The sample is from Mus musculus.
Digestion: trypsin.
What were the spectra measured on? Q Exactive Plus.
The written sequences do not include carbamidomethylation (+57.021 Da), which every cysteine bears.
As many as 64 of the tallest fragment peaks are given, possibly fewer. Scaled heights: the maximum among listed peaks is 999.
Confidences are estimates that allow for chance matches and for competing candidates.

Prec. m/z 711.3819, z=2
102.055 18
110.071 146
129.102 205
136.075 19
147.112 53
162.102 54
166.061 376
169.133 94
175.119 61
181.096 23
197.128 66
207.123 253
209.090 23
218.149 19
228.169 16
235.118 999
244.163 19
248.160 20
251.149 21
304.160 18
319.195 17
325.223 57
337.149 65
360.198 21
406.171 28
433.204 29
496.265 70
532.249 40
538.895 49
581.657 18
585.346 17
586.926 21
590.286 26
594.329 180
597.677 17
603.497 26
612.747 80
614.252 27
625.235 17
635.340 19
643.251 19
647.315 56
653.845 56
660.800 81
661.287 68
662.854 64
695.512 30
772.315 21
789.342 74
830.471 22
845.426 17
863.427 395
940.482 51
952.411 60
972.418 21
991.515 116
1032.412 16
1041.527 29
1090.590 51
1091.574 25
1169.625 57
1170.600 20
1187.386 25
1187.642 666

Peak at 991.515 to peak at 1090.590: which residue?
gap=99.075; residue=valine (V); residue mass=99.068

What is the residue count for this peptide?
13 amino acid residues.

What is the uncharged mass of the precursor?
1420.749 Da. Working: subtract the proton mass 1.00728 from the m/z, then multiply by 2.

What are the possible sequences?
PHPVKPMNTTATK
Match probability: 99%

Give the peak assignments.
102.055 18 n/a
110.071 146 imm H
129.102 205 y1-H2O
136.075 19 n/a
147.112 53 y1
162.102 54 n/a
166.061 376 n/a
169.133 94 PV-CO internal
175.119 61 n/a
181.096 23 n/a
197.128 66 PV internal
207.123 253 a2
209.090 23 n/a
218.149 19 n/a
228.169 16 VK internal
235.118 999 b2
244.163 19 n/a
248.160 20 y2
251.149 21 n/a
304.160 18 n/a
319.195 17 y3
325.223 57 PVK internal
337.149 65 n/a
360.198 21 n/a
406.171 28 n/a
433.204 29 n/a
496.265 70 y9++
532.249 40 n/a
538.895 49 n/a
581.657 18 n/a
585.346 17 n/a
586.926 21 n/a
590.286 26 n/a
594.329 180 y11++
597.677 17 n/a
603.497 26 n/a
612.747 80 n/a
614.252 27 n/a
625.235 17 n/a
635.340 19 y6
643.251 19 n/a
647.315 56 n/a
653.845 56 y12-H2O++
660.800 81 n/a
661.287 68 n/a
662.854 64 y12++
695.512 30 n/a
772.315 21 n/a
789.342 74 n/a
830.471 22 n/a
845.426 17 n/a
863.427 395 y8
940.482 51 n/a
952.411 60 n/a
972.418 21 n/a
991.515 116 y9
1032.412 16 n/a
1041.527 29 n/a
1090.590 51 y10
1091.574 25 n/a
1169.625 57 y11-H2O
1170.600 20 n/a
1187.386 25 n/a
1187.642 666 y11

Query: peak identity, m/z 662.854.
The signal at m/z 662.854 is annotated y12++: the last 12 residues (HPVKPMNTTATK), charge 2+.

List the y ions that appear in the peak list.
y1, y2, y3, y6, y8, y9, y10, y11 and y12.

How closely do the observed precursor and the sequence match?
Referenced to the computed m/z of 711.3821, the error is -0.3 ppm.

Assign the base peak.
m/z 235.118 is labelled b2, which refers to the first 2 residues (PH), charge 1+.